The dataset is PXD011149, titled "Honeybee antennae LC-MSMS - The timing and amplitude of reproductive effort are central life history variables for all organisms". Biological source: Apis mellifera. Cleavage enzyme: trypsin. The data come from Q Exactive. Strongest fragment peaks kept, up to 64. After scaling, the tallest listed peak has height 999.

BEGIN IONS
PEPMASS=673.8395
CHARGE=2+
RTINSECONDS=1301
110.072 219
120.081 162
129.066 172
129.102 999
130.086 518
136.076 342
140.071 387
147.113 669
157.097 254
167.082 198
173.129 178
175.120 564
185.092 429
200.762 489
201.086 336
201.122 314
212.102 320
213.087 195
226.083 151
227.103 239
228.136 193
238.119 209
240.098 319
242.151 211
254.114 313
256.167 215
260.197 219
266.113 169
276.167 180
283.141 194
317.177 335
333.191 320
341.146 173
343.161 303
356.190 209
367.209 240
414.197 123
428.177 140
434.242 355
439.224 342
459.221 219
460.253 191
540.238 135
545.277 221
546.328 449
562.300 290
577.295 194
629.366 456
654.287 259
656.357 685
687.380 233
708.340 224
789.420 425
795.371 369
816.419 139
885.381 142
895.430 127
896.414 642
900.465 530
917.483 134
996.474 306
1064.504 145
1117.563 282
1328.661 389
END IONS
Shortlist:
#1 QTAEQNLQTWK [confident, 99%]
Modified residues: none
Molecular formula: C58H91N17O20
Monoisotopic mass: 1345.6626 Da
Cleavages seen: 7 of 10
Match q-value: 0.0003
From protein: Uncharacterized protein LOC551356 isoform X1 (LOC551356, A0A7M7MXR6)
Taxon: Apis mellifera
Fragment annotation: 129.102 is y1-H2O, 130.086 is y1-NH3, 147.113 is y1, 212.102 is b2-H2O, 213.087 is b2-NH3, 283.141 is b3-H2O, 333.191 is y2, 356.190 is int(QNL), 434.242 is y3, 540.238 is b5-H2O, 545.277 is y4-NH3, 562.300 is y4, 654.287 is b6-H2O, 789.420 is y6, 895.430 is b8-H2O, 896.414 is b8-NH3, 900.465 is y7-NH3, 917.483 is y7, 996.474 is b9-H2O, 1117.563 is y9